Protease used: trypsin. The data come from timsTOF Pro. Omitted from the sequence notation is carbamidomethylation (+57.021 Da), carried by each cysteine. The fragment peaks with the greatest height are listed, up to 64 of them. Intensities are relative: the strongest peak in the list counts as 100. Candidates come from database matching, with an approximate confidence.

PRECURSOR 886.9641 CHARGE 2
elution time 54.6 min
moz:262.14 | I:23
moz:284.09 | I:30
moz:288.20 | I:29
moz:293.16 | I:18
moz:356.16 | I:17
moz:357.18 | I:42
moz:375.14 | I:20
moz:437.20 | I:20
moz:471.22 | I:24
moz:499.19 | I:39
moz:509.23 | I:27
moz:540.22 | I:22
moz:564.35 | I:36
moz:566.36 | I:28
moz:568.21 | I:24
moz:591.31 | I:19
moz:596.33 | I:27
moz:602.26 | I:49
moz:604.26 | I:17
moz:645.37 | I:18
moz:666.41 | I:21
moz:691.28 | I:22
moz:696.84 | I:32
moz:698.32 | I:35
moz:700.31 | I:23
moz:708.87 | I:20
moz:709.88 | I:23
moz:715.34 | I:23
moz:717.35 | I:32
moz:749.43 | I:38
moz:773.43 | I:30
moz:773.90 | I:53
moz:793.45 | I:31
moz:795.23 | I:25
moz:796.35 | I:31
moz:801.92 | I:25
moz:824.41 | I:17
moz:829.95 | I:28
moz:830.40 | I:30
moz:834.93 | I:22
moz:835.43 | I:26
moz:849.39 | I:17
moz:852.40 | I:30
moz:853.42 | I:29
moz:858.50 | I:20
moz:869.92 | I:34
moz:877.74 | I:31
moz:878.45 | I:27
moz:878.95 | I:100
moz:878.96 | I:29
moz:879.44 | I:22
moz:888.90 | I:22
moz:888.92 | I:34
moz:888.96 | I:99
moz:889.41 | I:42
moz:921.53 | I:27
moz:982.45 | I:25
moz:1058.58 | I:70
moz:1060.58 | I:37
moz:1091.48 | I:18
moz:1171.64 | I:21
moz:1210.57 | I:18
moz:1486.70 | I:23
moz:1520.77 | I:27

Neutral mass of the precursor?
In daltons, 1771.914, from (m/z − 1.00728) × 2.

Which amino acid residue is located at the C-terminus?
The residue is arginine (R).

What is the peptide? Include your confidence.
NLENMIHQQTYIIR [99%]

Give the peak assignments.
ion	m/z
y2	288.20
b3	357.18
b4	471.22
y4	564.35
b5	602.26
b6-NH3	698.32
y11++	708.87
b6	715.34
y6	793.45
a7	824.41
y13++	829.95
b7	852.40
prec-NH3++	878.45
y7	921.53
y8	1058.58
b9-NH3	1091.48
y9	1171.64

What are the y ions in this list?
y2, y4, y6, y7, y8, y9, y11 and y13.

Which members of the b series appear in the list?
b3, b4, b5, b6 and b7.